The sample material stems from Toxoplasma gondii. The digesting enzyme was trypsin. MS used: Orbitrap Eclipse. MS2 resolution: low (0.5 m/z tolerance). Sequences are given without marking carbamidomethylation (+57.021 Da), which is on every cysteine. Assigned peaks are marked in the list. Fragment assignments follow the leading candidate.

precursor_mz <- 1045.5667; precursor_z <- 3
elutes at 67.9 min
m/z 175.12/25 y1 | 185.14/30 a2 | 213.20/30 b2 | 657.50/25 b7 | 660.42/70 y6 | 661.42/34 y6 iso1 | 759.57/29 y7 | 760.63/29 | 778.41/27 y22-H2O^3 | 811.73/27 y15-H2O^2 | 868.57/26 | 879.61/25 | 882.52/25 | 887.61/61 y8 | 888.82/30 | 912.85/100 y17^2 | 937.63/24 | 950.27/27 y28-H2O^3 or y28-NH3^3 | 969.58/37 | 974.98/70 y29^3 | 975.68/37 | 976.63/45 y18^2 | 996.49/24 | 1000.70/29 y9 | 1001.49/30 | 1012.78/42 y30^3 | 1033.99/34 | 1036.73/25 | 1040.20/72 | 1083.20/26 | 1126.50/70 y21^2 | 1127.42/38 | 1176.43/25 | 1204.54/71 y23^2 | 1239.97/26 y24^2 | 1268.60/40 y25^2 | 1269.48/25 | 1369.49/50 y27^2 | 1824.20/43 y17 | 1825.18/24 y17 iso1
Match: VLGQSDGAGVSVLKPSTQATTHLQVPSSLTR [90%]
Modified residues: none
Explained intensity: 65%
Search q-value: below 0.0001
Observed mass: 3133.678 Da